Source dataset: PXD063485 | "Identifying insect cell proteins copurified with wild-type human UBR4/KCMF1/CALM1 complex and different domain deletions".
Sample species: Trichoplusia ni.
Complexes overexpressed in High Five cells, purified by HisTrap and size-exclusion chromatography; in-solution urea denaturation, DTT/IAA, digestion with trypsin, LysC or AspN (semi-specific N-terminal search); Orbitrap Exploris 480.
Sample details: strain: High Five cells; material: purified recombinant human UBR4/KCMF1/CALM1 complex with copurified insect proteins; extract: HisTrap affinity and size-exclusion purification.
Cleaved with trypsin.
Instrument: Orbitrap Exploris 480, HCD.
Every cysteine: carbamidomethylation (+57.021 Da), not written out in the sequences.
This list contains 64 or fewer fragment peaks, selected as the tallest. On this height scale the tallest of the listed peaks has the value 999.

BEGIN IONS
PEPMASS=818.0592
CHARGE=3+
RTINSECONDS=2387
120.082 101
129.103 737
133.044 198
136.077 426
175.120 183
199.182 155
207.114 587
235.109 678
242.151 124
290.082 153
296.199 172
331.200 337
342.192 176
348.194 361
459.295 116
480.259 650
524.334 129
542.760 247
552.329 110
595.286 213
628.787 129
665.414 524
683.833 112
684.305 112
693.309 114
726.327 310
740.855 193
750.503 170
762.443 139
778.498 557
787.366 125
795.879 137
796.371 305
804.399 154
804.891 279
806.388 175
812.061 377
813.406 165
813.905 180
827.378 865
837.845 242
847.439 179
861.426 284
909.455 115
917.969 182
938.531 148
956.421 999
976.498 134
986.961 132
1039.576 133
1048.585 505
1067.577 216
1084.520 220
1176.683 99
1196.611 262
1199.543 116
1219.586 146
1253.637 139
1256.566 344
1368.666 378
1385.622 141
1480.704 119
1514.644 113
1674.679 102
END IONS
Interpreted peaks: 175.120 y1 +R, 480.259 y4 +FAS, 595.286 y5 +D, 726.327 y6 +M, 827.378 y7 +T, 956.421 y8 +E, 1084.520 y9 +K, 542.760 y9^2, 1199.543 y10 +D, 1256.566 y11 +G, 628.787 y11^2, 693.309 y12^2 +E, 1514.644 y13 +E, 1674.679 y14 +C, 837.845 y14^2, 342.192 b3 +QGR, 552.329 b5 +PI, 665.414 b6 +L, 778.498 b7 +I, 938.531 b8 +C, 1067.577 b9 +E, 1196.611 b10 +E, 1253.637 b11 +G, 1368.666 b12 +D, 813.406 b14^2 +KE, 986.961 b17^2 +TMD, 684.305 y12-H2O^2, 804.399 b14-H2O^2, 804.891 b14-NH3^2, 524.334 a5, 750.503 a7, 1039.576 a9, 812.061 p-H2O^3, 290.082 internal-CE, 120.082 imm F, 133.044 imm C(cam), 813.905 b14^2 iso1
Peptide call: QGRPILICEEGDKETMDFASR, probability 99%
Modifications: only the fixed ones
Elemental formula: C102H166N30O36S2
Monoisotopic mass: 2451.1522 Da
Error: +1.4 ppm
Bonds covered: 15 of 20
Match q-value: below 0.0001
Protein match: glutamine--fructose-6-phosphate transaminase (isomerizing) (LOC113492741, A0A7E5VD55)
Location: 606-626
Organism: Trichoplusia ni